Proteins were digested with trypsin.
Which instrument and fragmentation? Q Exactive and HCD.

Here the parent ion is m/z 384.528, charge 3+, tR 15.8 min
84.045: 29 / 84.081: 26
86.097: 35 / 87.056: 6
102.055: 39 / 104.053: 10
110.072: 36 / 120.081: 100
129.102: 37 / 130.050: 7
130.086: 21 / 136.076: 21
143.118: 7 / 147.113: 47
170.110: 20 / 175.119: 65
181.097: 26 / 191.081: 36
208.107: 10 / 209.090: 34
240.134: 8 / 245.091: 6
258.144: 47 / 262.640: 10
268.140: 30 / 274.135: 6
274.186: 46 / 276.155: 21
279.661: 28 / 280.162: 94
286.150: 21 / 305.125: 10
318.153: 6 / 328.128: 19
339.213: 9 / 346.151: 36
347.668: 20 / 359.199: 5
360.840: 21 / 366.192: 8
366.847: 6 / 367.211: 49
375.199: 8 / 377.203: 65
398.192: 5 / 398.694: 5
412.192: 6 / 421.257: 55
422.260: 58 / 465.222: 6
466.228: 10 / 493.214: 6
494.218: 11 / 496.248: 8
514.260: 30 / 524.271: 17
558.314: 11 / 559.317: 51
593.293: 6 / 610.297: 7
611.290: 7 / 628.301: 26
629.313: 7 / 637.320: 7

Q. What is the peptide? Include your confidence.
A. ERVENFTEK
Chance of being right: 0.99

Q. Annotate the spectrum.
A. imm E-H2O = 84.045; imm K-NH3 = 84.081; imm N = 87.056; a1 = 102.055; imm F = 120.081; y1-H2O = 129.102; y1-NH3 = 130.086; y1 = 147.113; y2-H2O = 258.144; y4 2+ = 262.640; b2-H2O = 268.140; y2 = 276.155; b2 = 286.150; b3-H2O = 367.211; y3 = 377.203; b4-H2O = 496.248; b4 = 514.260; y4 = 524.271; b5-H2O = 610.297; b5 = 628.301

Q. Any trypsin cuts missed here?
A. The sequence shows 1: after R2.